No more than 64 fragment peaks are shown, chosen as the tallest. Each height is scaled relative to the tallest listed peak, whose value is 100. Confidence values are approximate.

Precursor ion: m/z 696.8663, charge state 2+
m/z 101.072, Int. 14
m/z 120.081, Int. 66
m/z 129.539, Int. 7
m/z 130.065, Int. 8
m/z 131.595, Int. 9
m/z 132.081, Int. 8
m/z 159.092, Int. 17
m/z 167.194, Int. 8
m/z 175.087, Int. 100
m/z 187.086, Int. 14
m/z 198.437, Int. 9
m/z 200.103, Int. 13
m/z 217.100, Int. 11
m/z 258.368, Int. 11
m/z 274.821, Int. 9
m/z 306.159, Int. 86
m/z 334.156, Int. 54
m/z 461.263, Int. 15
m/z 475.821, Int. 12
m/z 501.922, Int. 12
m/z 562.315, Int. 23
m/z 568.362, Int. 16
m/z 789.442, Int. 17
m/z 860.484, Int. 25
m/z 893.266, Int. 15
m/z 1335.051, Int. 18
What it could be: {"FWAQAVQTSVQK": 0.90}
Formula: C64H97N17O18
Explained intensity: 55%
Backbone bonds with an ion: 5 of 11
From protein: Uncharacterized protein (ACA1_306820, L8GRX4)
Protein's organism: Acanthamoeba castellanii
Precursor neutral mass: 1391.718 Da
Residues the ladder does not order: F1-W2, A3-Q4, V6-Q7, S9-K12
Fragment assignments:
- 306.159: a2+
- 120.081: imm. F
- 334.156: b2+
- 860.484: y8+
- 562.315: y5+
- 159.092: imm. W
- 789.442: y7+
- 461.263: y4+
- 101.072: imm. Q
- 200.103: int(AQ)

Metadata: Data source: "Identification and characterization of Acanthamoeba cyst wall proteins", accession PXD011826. Source organism: Acanthamoeba castellanii str. Neff. Recorded for this sample: strain: Neff; material: purified mature cyst walls. The digesting enzyme was trypsin.